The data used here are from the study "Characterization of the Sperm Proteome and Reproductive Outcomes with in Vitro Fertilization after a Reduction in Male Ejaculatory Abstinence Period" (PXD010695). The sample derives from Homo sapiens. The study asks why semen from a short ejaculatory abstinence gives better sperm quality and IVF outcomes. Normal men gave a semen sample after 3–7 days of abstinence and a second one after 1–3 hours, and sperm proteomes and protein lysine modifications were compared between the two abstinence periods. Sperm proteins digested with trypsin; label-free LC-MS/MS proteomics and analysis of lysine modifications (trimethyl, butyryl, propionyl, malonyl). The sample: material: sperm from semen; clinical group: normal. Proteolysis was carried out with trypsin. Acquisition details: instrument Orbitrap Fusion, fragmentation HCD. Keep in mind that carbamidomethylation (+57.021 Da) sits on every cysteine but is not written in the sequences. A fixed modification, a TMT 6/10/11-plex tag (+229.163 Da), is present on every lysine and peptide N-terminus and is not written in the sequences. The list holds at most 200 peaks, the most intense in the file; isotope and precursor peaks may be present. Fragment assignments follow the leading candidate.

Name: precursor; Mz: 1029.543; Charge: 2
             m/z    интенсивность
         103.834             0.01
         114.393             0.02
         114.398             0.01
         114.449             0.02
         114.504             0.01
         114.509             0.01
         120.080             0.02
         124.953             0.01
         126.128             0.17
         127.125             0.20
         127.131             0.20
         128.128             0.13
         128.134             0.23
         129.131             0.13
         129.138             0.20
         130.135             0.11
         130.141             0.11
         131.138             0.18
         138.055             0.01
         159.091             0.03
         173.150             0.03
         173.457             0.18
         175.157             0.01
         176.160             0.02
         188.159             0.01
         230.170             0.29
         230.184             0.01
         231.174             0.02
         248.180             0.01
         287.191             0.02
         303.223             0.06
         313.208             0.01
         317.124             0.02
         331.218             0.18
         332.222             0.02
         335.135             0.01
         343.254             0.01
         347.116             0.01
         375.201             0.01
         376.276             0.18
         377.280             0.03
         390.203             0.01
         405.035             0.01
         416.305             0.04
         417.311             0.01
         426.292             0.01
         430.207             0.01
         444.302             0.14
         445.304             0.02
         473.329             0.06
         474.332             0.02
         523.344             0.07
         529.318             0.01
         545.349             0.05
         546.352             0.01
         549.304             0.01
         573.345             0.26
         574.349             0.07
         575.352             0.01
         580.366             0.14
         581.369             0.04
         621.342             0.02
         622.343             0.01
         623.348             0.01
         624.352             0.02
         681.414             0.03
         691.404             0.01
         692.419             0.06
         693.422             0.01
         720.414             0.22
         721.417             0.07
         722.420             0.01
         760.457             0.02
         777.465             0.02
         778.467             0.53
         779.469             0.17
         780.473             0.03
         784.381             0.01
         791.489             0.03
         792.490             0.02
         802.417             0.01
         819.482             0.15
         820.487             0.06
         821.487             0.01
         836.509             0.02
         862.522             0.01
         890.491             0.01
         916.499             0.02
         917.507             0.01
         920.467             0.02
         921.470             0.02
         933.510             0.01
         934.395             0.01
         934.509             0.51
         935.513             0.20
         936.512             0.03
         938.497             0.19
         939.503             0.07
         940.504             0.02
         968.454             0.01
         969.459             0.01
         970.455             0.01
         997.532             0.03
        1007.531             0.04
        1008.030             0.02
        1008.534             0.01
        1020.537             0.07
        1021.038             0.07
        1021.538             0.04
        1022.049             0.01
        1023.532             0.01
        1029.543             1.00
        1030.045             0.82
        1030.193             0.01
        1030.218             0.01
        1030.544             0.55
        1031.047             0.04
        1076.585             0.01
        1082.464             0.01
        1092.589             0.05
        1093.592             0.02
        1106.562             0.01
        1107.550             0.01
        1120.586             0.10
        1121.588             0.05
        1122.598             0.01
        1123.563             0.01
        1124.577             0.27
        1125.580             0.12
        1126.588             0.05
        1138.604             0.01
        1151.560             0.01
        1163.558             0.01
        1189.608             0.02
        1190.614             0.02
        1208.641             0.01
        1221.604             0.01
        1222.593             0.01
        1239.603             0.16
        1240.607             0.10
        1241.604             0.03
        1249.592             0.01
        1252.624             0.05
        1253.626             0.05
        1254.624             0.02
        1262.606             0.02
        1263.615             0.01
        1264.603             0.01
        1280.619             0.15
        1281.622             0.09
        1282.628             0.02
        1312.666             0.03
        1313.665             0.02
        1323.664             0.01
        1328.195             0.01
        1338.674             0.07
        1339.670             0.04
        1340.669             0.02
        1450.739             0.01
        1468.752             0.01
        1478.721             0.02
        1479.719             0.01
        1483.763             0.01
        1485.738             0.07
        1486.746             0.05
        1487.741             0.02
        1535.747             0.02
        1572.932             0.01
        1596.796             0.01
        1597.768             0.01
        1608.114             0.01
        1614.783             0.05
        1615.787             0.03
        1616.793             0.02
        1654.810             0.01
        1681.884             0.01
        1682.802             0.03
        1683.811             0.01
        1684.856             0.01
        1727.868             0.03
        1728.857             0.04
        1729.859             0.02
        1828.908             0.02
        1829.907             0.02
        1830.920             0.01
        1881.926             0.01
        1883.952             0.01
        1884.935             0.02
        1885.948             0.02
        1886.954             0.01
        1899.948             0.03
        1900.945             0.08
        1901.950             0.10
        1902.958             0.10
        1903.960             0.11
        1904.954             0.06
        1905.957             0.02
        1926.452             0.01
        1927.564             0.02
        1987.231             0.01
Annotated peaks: y1 +K = 376.28, y2 +F = 523.34, y3 +G = 580.37, y4 +T = 681.41, y5 +P = 778.47, y6 +C = 938.50, y7 +W = 1124.58, y8 +D = 1239.60, y9 +V = 1338.67, y10 +F = 1485.74, y11 +Q[Deamidated] = 1614.78, y12 +I = 1727.87, b1 +T = 331.22, b2 +I = 444.30, b3 +Q[Deamidated] = 573.35, b4 +F = 720.41, b5 +V = 819.48, b6 +D = 934.51, b7 +W = 1120.59, b8 +C = 1280.62, b10 +PT = 1478.72, b11 +G = 1535.75, b12 +F = 1682.80, y5-H2O = 760.46, y7-H2O = 1106.56, y7-NH3 = 1107.55, y11-NH3 = 1597.77, b2-H2O = 426.29, b6-H2O = 916.50, b8-H2O = 1262.61, a1 = 303.22, a2 = 416.31, a3 = 545.35, a4 = 692.42, a5 = 791.49, a7 = 1092.59, a8 = 1252.62, a12 = 1654.81, prec-H2O 2+ = 1020.54, prec 2+ = 1029.54, internal WC = 347.12, internal IQ[Deamidated]F = 390.20, imm F = 120.08, imm W = 159.09, whole tag = 230.17, reporter ion = 126.13, reporter ion = 127.13, reporter ion = 127.13, reporter ion = 128.13, reporter ion = 128.13, reporter ion = 129.13, reporter ion = 129.14, reporter ion = 130.14, reporter ion = 130.14, reporter ion = 131.14, whole tag iso1 = 231.17, b1 iso1 = 332.22, y1 iso1 = 377.28, a2 iso1 = 417.31, b2 iso1 = 445.30, a3 iso1 = 546.35, b3 iso1 = 574.35, b3 iso2 = 575.35, y3 iso1 = 581.37, a4 iso1 = 693.42, b4 iso1 = 721.42, b4 iso2 = 722.42, y5 iso1 = 779.47, y5 iso2 = 780.47, a5 iso1 = 792.49, b5 iso1 = 820.49, b5 iso2 = 821.49, b6-H2O iso1 = 917.51, b6 iso1 = 935.51, b6 iso2 = 936.51, y6 iso1 = 939.50, y6 iso2 = 940.50, prec-H2O 2+ iso1 = 1021.04, prec-H2O 2+ iso2 = 1021.54, prec 2+ iso1 = 1030.05, prec 2+ iso2 = 1030.54, prec 2+ iso3 = 1031.05, a7 iso1 = 1093.59, b7 iso1 = 1121.59, b7 iso2 = 1122.60, y7 iso1 = 1125.58, y7 iso2 = 1126.59, y8 iso1 = 1240.61, y8 iso2 = 1241.60, a8 iso1 = 1253.63, a8 iso2 = 1254.62, b8-H2O iso1 = 1263.62, b8 iso1 = 1281.62, b8 iso2 = 1282.63, y9 iso1 = 1339.67, y9 iso2 = 1340.67, b10 iso1 = 1479.72, y10 iso1 = 1486.75, y10 iso2 = 1487.74, y11 iso1 = 1615.79, y11 iso2 = 1616.79, b12 iso1 = 1683.81, y12 iso1 = 1728.86, y12 iso2 = 1729.86
Putative peptide: TIQ[Deamidated]FVDWCPTGFK
Certainty: almost certain
PTMs: deamidation on Q3; Elemental formula: C91[13C]8H146N18[15N]2O25S; Theoretical neutral mass: 2057.0698 Da; Explained intensity: 84%; Bonds covered: 12 of 12; Measured neutral mass: 2057.071 Da; Residues whose order the peaks leave open: none